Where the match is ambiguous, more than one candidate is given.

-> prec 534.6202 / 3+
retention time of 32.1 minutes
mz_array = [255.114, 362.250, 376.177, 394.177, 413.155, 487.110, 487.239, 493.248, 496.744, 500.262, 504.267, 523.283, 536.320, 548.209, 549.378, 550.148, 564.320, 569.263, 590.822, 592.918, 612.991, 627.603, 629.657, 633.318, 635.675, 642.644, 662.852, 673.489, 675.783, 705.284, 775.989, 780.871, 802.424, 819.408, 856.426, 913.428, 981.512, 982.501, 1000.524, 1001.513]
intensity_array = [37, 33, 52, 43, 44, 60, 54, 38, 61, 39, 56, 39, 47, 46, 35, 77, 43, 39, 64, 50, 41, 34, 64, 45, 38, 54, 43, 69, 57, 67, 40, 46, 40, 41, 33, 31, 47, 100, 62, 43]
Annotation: y8++ = 500.26; b4+ = 504.27; y8-H2O+ = 981.51; y8-NH3+ = 982.50; y11-H2O++ = 662.85; b4-NH3+ = 487.24
Interpretation: KMPFVPTNYYTLK 0.60
Neutral mass: 1600.839 Da

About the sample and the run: organism=Mus musculus. Sample details: material: liver; extract: endogenous peptide extract. Digestion protocol: none (no protease). Mass spectrometer: timsTOF HT.